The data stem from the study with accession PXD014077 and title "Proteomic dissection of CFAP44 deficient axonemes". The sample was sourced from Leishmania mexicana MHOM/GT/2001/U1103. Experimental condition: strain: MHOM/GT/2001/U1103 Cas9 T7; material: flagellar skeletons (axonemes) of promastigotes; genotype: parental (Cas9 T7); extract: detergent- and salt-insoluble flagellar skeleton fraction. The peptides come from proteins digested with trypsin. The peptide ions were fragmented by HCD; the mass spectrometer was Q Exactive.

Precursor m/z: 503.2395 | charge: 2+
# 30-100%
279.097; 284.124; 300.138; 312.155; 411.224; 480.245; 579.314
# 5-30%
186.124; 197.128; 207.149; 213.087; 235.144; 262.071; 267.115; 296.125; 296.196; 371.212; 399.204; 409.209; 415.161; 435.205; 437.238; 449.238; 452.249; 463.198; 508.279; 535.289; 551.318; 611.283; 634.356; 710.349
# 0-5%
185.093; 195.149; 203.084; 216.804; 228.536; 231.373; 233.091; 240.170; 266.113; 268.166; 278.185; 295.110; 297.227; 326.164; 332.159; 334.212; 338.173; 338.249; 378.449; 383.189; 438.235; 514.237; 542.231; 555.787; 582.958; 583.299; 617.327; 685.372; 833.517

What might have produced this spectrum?
1. VPVDPAMYN, 0.98

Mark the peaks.
int(PVD) 312.155; int(PAM) 300.138; b6 579.314; b4 411.224; int(PVDPA) 480.245; int(DPA) 284.124; y2-NH3 279.097; b2 197.128; int(PVDPAM) 611.283; y2 296.125; a6 551.318; int(DPAM) 415.161; int(PAMY) 463.198; b5 508.279; b7 710.349; int(PVDP) 409.209; b3 296.196; b3-H2O 278.185